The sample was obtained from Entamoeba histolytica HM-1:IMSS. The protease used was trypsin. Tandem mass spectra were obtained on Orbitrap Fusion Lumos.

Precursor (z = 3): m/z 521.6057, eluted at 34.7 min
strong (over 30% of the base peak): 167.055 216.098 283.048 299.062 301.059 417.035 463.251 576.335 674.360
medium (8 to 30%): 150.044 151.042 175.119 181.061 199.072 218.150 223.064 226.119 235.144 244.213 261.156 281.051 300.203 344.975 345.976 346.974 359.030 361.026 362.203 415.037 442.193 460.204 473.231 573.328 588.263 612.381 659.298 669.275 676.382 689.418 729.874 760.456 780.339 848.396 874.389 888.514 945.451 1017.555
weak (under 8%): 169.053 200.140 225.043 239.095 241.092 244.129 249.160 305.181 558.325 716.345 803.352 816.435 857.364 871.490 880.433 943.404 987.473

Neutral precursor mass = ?
1561.795 Da; that is (m/z − 1.00728) times 3.

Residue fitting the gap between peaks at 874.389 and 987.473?
The gap equals 113.084 and corresponds to leucine or isoleucine (L/I), which has a residue mass of 113.084.

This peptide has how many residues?
It has 15 residues.

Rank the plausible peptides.
SQSDKEQAILTGSAK
Confidence in the match: very strong, 99%

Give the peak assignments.
b2-NH3 = 199.072 | y2-H2O = 200.140 | b2 = 216.098 | y2 = 218.150 | y3 = 305.181 | y4 = 362.203 | internal-SDKE = 460.204 | y5 = 463.251 | y6-H2O = 558.325 | y11²⁺ = 573.328 | y6 = 576.335 | y13²⁺ = 674.360 | y7 = 689.418 | y14-NH3²⁺ = 729.874 | y8 = 760.456 | b7 = 803.352 | b8-NH3 = 857.364 | y9-NH3 = 871.490 | b8 = 874.389 | y9 = 888.514 | b9 = 987.473 | y10 = 1017.555

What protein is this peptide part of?
Proline--tRNA ligase (EHI_040400, C4M2G9), residues 488 to 502.